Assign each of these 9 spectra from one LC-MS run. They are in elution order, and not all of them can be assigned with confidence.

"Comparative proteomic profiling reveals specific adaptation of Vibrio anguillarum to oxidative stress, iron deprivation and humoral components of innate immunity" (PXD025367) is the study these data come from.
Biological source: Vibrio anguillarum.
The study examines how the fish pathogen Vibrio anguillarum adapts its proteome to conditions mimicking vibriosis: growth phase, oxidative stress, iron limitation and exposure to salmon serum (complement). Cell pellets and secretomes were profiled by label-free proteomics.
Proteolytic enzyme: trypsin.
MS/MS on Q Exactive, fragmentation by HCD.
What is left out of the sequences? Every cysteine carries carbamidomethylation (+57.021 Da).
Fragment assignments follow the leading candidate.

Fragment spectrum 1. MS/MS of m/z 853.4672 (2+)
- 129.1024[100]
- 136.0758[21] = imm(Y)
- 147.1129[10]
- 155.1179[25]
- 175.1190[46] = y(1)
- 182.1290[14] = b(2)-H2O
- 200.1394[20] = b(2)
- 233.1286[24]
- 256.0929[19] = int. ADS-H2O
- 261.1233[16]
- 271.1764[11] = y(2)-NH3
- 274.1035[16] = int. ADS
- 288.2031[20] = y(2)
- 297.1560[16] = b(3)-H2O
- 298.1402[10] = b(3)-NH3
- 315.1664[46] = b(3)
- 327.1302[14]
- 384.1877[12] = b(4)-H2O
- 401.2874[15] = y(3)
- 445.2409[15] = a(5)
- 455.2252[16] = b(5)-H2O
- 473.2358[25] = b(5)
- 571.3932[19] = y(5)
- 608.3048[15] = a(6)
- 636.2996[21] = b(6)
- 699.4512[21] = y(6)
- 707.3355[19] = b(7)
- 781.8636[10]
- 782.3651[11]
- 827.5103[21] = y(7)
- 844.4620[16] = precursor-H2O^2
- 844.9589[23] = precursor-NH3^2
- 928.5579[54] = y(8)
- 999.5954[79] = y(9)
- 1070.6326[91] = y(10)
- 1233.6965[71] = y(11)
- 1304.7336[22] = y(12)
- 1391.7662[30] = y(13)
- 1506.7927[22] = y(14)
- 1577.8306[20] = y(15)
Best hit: KADSAYAATQQGLILR [99%]
Modifications: none | Theoretical neutral mass: 1704.9159 Da | Explained intensity: 81% | Observed mass: 1704.920 Da | Order not fixed by the main ion series: G12-L13

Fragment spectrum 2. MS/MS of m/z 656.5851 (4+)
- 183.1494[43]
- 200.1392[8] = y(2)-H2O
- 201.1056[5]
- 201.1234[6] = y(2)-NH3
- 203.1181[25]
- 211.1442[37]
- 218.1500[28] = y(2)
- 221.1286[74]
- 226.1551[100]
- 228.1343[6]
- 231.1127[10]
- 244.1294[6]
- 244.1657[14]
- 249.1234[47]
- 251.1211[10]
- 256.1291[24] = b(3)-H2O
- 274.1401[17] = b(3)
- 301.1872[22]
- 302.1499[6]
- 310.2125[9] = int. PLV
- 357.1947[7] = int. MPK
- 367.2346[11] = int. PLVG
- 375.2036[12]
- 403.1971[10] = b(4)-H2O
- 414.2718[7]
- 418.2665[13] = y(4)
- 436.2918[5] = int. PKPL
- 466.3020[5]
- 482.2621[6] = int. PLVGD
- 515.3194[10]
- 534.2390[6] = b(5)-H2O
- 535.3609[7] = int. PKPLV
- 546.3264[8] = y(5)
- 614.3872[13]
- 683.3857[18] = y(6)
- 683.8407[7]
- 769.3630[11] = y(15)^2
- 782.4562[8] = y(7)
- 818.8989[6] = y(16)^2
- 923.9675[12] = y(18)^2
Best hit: TATFMPKPLVGDNGSGMHVHQSLAK [90%]
Modifications: none | Theoretical neutral mass: 2622.3047 Da | Explained intensity: 32% | Observed mass: 2622.311 Da | Order not fixed by the main ion series: T1-T3, F4-K7, P8-L9, G11-H18, S22-L23, A24-K25

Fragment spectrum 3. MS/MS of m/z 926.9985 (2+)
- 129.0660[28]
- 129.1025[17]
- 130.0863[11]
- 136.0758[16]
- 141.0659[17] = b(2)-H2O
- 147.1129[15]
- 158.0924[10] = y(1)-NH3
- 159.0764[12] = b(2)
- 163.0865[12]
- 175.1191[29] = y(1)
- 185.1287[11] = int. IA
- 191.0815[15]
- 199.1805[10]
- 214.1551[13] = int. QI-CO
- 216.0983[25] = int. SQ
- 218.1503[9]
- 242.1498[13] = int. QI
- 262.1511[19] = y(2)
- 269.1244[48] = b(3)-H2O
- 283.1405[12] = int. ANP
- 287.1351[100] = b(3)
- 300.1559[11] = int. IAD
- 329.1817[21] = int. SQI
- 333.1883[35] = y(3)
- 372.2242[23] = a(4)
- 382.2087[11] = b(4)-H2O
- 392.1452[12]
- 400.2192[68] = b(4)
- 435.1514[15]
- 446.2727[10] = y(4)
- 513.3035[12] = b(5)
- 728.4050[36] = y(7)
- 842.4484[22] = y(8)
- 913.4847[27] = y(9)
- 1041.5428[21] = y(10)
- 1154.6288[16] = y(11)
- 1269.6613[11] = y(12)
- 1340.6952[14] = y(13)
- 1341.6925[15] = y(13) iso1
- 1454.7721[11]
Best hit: ASQIIADLQANPANIASR [99%]
Modifications: none | Theoretical neutral mass: 1851.9803 Da | Explained intensity: 79% | Observed mass: 1851.982 Da | Order not fixed by the main ion series: A1-S2, P12-N14

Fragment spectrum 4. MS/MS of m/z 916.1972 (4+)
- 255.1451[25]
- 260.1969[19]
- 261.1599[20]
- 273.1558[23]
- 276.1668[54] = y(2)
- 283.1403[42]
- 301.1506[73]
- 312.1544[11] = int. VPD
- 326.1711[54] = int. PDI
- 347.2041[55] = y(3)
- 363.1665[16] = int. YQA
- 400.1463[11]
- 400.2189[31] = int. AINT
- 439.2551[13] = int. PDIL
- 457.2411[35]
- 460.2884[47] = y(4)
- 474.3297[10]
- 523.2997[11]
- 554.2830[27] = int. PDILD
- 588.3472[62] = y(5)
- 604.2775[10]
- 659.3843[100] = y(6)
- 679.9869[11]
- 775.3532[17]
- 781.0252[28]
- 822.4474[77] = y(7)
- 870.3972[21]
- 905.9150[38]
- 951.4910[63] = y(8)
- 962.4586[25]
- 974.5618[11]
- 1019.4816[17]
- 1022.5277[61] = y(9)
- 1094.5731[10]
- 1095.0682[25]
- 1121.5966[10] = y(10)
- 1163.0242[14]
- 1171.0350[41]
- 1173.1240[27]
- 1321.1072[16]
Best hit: TVPDILDAFCEHLHYQAINTSDVAEYAQLATR [90%]
Modifications: only the fixed ones | Theoretical neutral mass: 3660.7519 Da | Explained intensity: 54% | Observed mass: 3660.760 Da | Order not fixed by the main ion series: T1-D22, T31-R32

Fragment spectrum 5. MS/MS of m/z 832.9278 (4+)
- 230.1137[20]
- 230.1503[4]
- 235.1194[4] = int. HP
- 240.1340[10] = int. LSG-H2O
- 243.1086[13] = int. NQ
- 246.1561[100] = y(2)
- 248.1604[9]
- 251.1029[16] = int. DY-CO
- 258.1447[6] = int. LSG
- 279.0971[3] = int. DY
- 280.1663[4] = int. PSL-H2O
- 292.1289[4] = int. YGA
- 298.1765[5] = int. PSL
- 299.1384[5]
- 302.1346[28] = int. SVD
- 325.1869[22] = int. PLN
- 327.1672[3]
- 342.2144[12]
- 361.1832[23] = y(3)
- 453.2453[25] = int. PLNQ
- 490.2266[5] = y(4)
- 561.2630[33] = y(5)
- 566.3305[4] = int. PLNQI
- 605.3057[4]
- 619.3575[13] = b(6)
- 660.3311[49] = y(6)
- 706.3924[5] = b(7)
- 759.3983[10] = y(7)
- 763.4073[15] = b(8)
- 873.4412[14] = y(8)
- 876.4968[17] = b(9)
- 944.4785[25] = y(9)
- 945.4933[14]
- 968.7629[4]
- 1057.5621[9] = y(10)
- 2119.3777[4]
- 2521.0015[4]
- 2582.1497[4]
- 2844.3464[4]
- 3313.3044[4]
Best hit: AHPSLLSGISVDYYGASTPLNQIANVVAEDAR [90%]
Modifications: none | Theoretical neutral mass: 3327.6735 Da | Explained intensity: 83% | Observed mass: 3327.682 Da | Order not fixed by the main ion series: A1-L6, S10-Q22, A31-R32

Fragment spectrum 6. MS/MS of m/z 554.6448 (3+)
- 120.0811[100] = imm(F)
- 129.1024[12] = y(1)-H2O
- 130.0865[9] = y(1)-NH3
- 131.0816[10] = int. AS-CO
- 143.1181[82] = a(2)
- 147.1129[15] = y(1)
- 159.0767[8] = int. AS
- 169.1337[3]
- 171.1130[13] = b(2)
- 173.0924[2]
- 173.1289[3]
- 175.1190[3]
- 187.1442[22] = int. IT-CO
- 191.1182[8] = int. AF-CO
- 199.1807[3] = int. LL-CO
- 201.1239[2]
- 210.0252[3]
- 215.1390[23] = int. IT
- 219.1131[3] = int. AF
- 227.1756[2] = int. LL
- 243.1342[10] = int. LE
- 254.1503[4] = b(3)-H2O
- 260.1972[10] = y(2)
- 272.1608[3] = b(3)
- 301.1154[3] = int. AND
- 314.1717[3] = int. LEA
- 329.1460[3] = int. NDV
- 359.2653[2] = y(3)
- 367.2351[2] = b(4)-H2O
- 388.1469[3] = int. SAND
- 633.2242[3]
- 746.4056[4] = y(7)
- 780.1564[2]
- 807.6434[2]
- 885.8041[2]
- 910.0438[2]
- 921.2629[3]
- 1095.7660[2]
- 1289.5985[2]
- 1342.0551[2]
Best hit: GITLLEAFASANDVLK [90%]
Modifications: none | Theoretical neutral mass: 1660.9036 Da | Explained intensity: 91% | Observed mass: 1660.913 Da | Order not fixed by the main ion series: G1-I2, L4-A9, S10-D13

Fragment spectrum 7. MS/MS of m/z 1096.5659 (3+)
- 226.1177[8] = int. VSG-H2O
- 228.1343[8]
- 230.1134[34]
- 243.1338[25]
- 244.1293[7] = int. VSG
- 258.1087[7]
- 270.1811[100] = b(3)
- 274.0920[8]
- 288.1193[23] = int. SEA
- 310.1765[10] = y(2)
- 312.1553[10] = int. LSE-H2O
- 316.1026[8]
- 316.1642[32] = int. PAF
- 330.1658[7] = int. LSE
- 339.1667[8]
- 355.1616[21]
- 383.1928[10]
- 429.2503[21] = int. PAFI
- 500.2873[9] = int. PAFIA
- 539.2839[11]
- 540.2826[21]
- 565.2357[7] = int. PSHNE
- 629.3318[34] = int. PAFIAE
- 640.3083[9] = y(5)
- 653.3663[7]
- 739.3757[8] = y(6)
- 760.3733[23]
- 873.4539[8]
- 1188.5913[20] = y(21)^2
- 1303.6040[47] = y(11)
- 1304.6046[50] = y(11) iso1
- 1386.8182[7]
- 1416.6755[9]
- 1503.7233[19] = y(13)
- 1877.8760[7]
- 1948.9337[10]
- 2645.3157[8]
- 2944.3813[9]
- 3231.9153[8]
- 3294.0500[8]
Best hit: GVLLSEALEPAFIAEMLSLPSHNEVSGWYK [90%]
Modifications: none | Theoretical neutral mass: 3286.6584 Da | Explained intensity: 61% | Observed mass: 3286.676 Da | Order not fixed by the main ion series: G1-L3, L4-E9, P10-L17, S18-L19, P20-E24, S26-W28, Y29-K30

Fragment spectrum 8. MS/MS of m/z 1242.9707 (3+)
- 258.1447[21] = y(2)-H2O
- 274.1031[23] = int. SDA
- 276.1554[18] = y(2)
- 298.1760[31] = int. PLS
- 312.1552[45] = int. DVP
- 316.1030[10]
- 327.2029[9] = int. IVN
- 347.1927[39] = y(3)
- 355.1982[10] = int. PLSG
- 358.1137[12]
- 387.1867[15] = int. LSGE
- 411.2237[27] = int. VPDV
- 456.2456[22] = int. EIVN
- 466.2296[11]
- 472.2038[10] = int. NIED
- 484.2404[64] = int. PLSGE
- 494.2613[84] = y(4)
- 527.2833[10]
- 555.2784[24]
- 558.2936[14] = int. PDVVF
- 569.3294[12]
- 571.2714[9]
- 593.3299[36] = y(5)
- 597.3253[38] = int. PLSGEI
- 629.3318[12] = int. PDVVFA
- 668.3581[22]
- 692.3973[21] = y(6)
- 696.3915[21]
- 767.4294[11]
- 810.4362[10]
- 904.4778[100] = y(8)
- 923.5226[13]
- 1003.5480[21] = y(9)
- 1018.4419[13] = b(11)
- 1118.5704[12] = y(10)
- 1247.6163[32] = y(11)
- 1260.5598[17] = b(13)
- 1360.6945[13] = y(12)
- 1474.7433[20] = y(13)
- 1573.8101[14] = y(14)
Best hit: LVSDDSSDAGAIEIIAPLSGEIVNIEDVPDVVFAEK [90%]
Modifications: none | Theoretical neutral mass: 3725.8775 Da | Explained intensity: 83% | Observed mass: 3725.890 Da | Order not fixed by the main ion series: L1-A11, I12-E13, I14-I22, P29-D30, E35-K36

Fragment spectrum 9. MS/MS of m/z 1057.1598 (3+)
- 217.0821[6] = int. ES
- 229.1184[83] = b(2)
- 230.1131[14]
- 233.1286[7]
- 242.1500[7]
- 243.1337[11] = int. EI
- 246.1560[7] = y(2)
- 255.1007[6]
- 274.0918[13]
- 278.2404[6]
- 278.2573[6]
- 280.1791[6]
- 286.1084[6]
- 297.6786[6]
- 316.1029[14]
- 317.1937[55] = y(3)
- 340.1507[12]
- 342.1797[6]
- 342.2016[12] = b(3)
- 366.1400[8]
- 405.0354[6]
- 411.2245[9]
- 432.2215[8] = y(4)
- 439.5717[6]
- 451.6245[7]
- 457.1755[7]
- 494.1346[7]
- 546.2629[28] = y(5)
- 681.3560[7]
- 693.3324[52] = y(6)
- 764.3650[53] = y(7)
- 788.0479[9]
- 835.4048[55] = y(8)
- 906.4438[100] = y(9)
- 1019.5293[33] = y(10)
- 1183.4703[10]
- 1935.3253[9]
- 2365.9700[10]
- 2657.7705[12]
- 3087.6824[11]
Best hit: VEIDESLM(ox)EDDKEMLEDLIAAAFNDAAR [45%]; alternatively VEIDESLMEDDKEM(ox)LEDLIAAAFNDAAR [45%]
The peaks do not settle the modification site.
Observed mass: 3168.458 Da